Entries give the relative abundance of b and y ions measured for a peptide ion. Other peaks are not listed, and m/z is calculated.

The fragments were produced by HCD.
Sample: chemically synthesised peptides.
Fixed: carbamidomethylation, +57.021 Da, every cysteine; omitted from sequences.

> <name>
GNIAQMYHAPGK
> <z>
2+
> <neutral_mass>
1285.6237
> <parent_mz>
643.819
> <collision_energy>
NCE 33
| mass/charge | I(rel) | ion |
| ---: | ---: | ---: |
| 147.113 | 16 | y1 |
| 172.072 | 100 | b2 |
| 204.134 | 19 | y2 |
| 285.156 | 56 | b3 |
| 301.187 | 85 | y3 |
| 356.193 | 12 | b4 |
| 372.224 | 35 | y4 |
| 402.197 | 2 | y7²⁺ |
| 458.211 | 3 | b8²⁺ |
| 466.226 | 2 | y8²⁺ |
| 484.251 | 2 | b5 |
| 501.745 | 15 | y9²⁺ |
| 509.283 | 21 | y5 |
| 558.287 | 6 | y10²⁺ |
| 615.292 | 4 | b6 |
| 672.346 | 21 | y6 |
| 778.355 | 3 | b7 |
| 803.387 | 29 | y7 |
| 915.414 | 15 | b8 |
| 931.445 | 30 | y8 |
| 986.451 | 11 | b9 |
| 1002.483 | 54 | y9 |
| 1115.567 | 4 | y10 |
| 1140.526 | 2 | b11 |

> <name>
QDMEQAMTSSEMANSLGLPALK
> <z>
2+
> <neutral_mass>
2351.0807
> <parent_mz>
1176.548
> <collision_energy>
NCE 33
| mass/charge | I(rel) | ion |
| ---: | ---: | ---: |
| 147.113 | 7 | y1 |
| 244.093 | 18 | b2 |
| 260.197 | 17 | y2 |
| 331.234 | 4 | y3 |
| 375.133 | 14 | b3 |
| 428.287 | 100 | y4 |
| 504.176 | 15 | b4 |
| 541.371 | 7 | y5 |
| 598.392 | 27 | y6 |
| 632.234 | 5 | b5 |
| 703.272 | 8 | b6 |
| 711.476 | 7 | y7 |
| 798.508 | 10 | y8 |
| 834.312 | 4 | b7 |
| 912.551 | 9 | y9 |
| 935.360 | 1 | b8 |
| 983.588 | 10 | y10 |
| 1114.629 | 8 | y11 |
| 1243.672 | 5 | y12 |
| 1330.703 | 9 | y13 |
| 1417.736 | 15 | y14 |
| 1518.783 | 17 | y15 |
| 1649.824 | 10 | y16 |
| 1720.861 | 7 | y17 |
| 1848.919 | 2 | y18 |

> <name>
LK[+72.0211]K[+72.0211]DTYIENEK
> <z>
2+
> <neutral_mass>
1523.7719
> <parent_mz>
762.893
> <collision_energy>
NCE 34
| mass/charge | I(rel) | ion |
| ---: | ---: | ---: |
| 147.113 | 17 | y1 |
| 276.155 | 7 | y2 |
| 314.207 | 61 | b2 |
| 390.198 | 34 | y3 |
| 514.324 | 17 | b3 |
| 519.241 | 45 | y4 |
| 629.350 | 4 | b4 |
| 632.325 | 28 | y5 |
| 706.351 | 21 | y10²⁺ |
| 795.388 | 20 | y6 |
| 893.461 | 7 | b6 |
| 896.436 | 28 | y7 |
| 1011.463 | 65 | y8 |
| 1211.579 | 100 | y9 |
| 1411.695 | 4 | y10 |

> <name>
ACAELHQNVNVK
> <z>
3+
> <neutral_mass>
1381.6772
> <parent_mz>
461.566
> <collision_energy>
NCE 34
| mass/charge | I(rel) | ion |
| ---: | ---: | ---: |
| 147.113 | 100 | y1 |
| 232.075 | 30 | b2 |
| 246.181 | 41 | y2 |
| 360.224 | 15 | y3 |
| 419.730 | 33 | y7²⁺ |
| 459.293 | 5 | y4 |
| 540.793 | 6 | y9²⁺ |
| 573.336 | 13 | y5 |
| 576.312 | 20 | y10²⁺ |
| 656.327 | 8 | y11²⁺ |
| 701.394 | 28 | y6 |
| 838.453 | 19 | y7 |

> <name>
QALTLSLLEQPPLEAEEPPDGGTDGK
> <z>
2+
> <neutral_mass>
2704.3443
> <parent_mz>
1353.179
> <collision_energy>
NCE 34
| mass/charge | I(rel) | ion |
| ---: | ---: | ---: |
| 147.113 | 2 | y1 |
| 200.103 | 5 | b2 |
| 313.187 | 7 | b3 |
| 414.235 | 6 | b4 |
| 477.230 | 3 | y5 |
| 534.252 | 11 | y6 |
| 649.279 | 3 | y7 |
| 727.435 | 3 | b7 |
| 746.332 | 11 | y8 |
| 843.384 | 100 | y9 |
| 972.427 | 4 | y10 |
| 1172.507 | 6 | y12 |
| 1608.739 | 21 | y16 |

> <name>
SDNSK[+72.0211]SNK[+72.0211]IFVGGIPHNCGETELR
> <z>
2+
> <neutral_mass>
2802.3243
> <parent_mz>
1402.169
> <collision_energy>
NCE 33
| mass/charge | I(rel) | ion |
| ---: | ---: | ---: |
| 175.119 | 38 | y1 |
| 288.203 | 47 | y2 |
| 404.141 | 19 | b4 |
| 417.246 | 14 | y3 |
| 518.293 | 31 | y4 |
| 604.257 | 23 | b5 |
| 704.357 | 36 | y6 |
| 805.332 | 23 | b7 |
| 1005.448 | 100 | b8 |
| 1118.532 | 20 | b9 |
| 1364.669 | 14 | b11 |
| 1382.648 | 18 | y12 |
| 1439.670 | 35 | y13 |

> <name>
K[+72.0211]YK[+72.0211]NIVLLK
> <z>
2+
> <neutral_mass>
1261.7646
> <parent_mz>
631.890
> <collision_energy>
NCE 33
| mass/charge | I(rel) | ion |
| ---: | ---: | ---: |
| 147.113 | 74 | y1 |
| 260.197 | 62 | y2 |
| 364.187 | 33 | b2 |
| 373.281 | 55 | y3 |
| 396.219 | 6 | b5²⁺ |
| 472.349 | 30 | y4 |
| 531.832 | 5 | y8²⁺ |
| 564.303 | 44 | b3 |
| 585.433 | 11 | y5 |
| 678.346 | 17 | b4 |
| 699.476 | 44 | y6 |
| 791.430 | 58 | b5 |
| 890.498 | 24 | b6 |
| 899.592 | 100 | y7 |
| 1003.582 | 6 | b7 |
| 1062.656 | 50 | y8 |

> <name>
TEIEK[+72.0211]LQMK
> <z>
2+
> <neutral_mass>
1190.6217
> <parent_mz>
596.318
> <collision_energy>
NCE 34
| mass/charge | I(rel) | ion |
| ---: | ---: | ---: |
| 147.113 | 29 | y1 |
| 231.098 | 100 | b2 |
| 278.153 | 20 | y2 |
| 344.182 | 6 | b3 |
| 406.212 | 20 | y3 |
| 481.273 | 4 | y7²⁺ |
| 519.296 | 37 | y4 |
| 719.412 | 47 | y5 |
| 848.455 | 74 | y6 |
| 961.539 | 76 | y7 |
| 1090.581 | 8 | y8 |